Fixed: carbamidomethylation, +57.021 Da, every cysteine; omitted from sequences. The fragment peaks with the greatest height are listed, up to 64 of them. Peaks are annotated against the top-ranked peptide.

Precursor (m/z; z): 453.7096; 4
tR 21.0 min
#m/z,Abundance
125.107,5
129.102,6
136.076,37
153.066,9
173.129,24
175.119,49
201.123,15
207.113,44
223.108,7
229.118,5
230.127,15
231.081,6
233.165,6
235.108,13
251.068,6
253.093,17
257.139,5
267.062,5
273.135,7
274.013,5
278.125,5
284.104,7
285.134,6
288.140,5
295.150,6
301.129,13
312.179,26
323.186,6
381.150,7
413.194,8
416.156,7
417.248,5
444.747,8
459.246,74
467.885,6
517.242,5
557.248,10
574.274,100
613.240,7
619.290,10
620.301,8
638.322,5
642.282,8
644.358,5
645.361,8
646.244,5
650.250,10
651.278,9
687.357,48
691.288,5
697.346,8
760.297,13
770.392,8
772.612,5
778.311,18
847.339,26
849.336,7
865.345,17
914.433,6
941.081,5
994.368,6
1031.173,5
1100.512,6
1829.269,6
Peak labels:
- y4, 574.274
- y3, 459.246
- y1, 175.119
- y5, 687.357
- internal SF-CO, 207.113
- immonium Y, 136.076
- y2, 312.179
- a2, 173.129
- internal HD, 253.093
- y3^2, 230.127
- b2, 201.123
- internal YH, 301.129
- internal SF, 235.108
- y4-NH3, 557.248
- y11-H2O^2, 642.282
- y6-CH4SO, 770.392
- internal HDAG, 381.150
- internal YHD, 416.156
- internal YH-CO, 273.135
- y2-NH3, 295.150
- internal FH, 285.134
- y10-CH4SO, 1100.512
- internal ID, 229.118
- internal FH-CO, 257.139
Rank 1: LSFYHDAGSM[+15.9949]IDFHR
Assignment confidence: near certain, 98%
Precursor mass error: -0.2 ppm
Backbone bonds with an ion: 6 of 14
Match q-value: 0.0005
Measured neutral mass: 1810.809 Da

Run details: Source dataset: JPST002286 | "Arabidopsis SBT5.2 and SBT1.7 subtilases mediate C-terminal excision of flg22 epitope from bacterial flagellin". For digestion, trypsin was used. The fragmentation method was HCD, and the measurements were made on Q Exactive.